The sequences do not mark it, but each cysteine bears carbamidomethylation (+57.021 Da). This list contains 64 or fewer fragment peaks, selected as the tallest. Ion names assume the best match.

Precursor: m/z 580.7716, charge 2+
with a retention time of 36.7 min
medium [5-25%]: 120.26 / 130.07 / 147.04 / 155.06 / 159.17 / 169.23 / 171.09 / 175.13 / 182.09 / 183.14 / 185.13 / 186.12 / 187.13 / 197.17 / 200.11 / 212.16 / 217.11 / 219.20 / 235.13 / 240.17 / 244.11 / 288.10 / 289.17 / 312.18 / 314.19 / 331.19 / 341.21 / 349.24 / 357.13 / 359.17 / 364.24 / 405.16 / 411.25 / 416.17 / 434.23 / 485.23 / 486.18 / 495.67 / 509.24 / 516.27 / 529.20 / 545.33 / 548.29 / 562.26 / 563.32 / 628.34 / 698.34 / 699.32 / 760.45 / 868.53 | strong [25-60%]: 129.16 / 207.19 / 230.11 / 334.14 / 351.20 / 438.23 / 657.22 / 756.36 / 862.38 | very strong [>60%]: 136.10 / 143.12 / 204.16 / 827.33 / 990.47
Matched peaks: y1-H2O+ = 129.16, imm Y = 136.10, a2+ = 143.12, y1+ = 147.04, b2+ = 171.09, y2-H2O+ = 186.12, y2+ = 204.16, b3+ = 334.14, y3+ = 364.24, b4+ = 405.16, y9++ = 495.67, y6+ = 657.22, b7+ = 698.34, y7+ = 756.36, y8+ = 827.33, y9+ = 990.47
Best candidate: GIYAVGDVCGK + a sodium ion in place of a proton (+21.982 Da) (site open) [probable, 90%]
Source protein: Glutathione reductase, mitochondrial (GSR, P00390) | Precursor neutral mass: 1159.529 Da

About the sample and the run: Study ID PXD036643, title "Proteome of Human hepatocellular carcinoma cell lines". organism=Homo sapiens. Recorded for this sample: run type: fraction series; strain: HCCLM3; material: cultured cells; health: hepatocellular carcinoma; medium: DMEM with 10% fetal bovine serum; extract: whole-cell lysate tryptic peptides, high-pH reversed-phase fractionated; fraction: 3. Protein digestion was performed with trypsin. Spectra from Q Exactive HF, fragmentation method HCD. Fragment masses are of low resolution, good to about 0.5 m/z.